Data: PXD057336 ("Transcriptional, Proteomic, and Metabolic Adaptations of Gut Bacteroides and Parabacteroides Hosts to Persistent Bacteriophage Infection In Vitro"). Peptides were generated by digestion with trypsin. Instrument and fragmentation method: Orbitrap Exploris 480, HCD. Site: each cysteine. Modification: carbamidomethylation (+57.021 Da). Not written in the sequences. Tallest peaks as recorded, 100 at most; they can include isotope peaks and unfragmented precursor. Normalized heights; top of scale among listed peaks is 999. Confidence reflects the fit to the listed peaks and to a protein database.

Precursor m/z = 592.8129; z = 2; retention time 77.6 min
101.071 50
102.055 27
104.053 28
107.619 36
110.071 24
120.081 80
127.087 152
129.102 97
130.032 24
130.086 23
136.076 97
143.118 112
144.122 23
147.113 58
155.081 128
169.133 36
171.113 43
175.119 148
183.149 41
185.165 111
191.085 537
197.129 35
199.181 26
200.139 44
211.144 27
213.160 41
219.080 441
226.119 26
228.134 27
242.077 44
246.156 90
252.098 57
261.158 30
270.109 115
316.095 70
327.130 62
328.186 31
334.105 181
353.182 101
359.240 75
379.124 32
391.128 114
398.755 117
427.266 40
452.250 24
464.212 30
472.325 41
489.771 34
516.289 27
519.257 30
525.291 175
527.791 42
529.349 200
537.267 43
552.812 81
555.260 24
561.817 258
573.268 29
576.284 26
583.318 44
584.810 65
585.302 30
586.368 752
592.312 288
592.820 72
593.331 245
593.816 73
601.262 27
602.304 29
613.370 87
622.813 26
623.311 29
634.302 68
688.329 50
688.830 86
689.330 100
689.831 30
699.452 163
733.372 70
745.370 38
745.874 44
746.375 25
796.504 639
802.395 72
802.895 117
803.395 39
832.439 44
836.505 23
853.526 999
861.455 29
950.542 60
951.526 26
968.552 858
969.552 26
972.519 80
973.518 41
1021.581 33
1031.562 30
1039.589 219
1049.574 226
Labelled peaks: 147.11 = y1, 634.30 = y6, 733.37 = y7, 832.44 = y8, 353.18 = b3, 452.25 = b4, 129.10 = y1-H2O, 130.09 = y1-NH3, 197.13 = a2, 101.07 = imm Q, 102.06 = imm E
ID: (-17.03)-QIQVVAEDATK [90%]
Modifications: cyclisation to pyroglutamate on the N-terminus | Molecular formula: C51H85N13O19 | Precursor mass error: +2.3 ppm | Share of listed intensity explained: 6% | Backbone bonds with an ion: 4 of 10 | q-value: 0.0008 | Precursor neutral mass: 1183.611 Da